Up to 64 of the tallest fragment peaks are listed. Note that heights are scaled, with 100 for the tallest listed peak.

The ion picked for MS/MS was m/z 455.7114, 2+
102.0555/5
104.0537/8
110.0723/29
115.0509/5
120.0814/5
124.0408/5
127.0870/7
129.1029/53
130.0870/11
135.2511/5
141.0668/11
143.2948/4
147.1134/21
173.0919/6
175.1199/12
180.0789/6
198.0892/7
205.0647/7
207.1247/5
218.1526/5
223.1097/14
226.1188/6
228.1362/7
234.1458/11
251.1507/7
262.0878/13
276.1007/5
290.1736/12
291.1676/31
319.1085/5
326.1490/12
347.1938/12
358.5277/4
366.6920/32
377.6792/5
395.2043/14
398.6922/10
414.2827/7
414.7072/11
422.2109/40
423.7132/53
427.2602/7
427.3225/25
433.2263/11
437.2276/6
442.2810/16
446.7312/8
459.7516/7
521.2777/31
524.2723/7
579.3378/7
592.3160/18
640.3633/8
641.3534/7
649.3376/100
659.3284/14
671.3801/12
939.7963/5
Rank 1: GGM[Oxidation]GAVMGSK, near certain, 99%
Chemical formula: C35H63N11O13S2; Calculated monoisotopic mass: 909.4048 Da; Error: +3.8 ppm; Intensity explained: 58%; Cleavages seen: 8 of 9; Measured neutral mass: 909.408 Da
Peak assignments: 649.34 = y7, 423.71 = prec-CH4SO++, 129.10 = y1-H2O, 422.21 = y4, 366.69 = y8-CH4SO++, 521.28 = y5, 291.17 = y3, 147.11 = y1, 592.32 = y6, 262.09 = b3, 326.15 = b5-CH4SO, 130.09 = y1-NH3, 234.15 = y2, 398.69 = y8++, 104.05 = imm M, 198.09 = b3-CH4SO, 228.14 = internal-GAV, 276.10 = internal-M[Oxidation]GA, 319.11 = b4, 115.05 = b2

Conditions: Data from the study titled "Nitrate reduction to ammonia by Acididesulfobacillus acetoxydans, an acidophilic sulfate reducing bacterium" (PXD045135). The biological source of the sample is Acididesulfobacillus acetoxydans. Conditions of this sample: strain: DSM 29876; material: cells; medium: anoxic basal medium with glycerol and yeast extract; time: mid-exponential phase; treatment: nitrate as electron acceptor (20 mM nitrate). Proteins were subjected to digestion with trypsin. Note that the data were acquired on Orbitrap Exploris 480 with HCD fragmentation.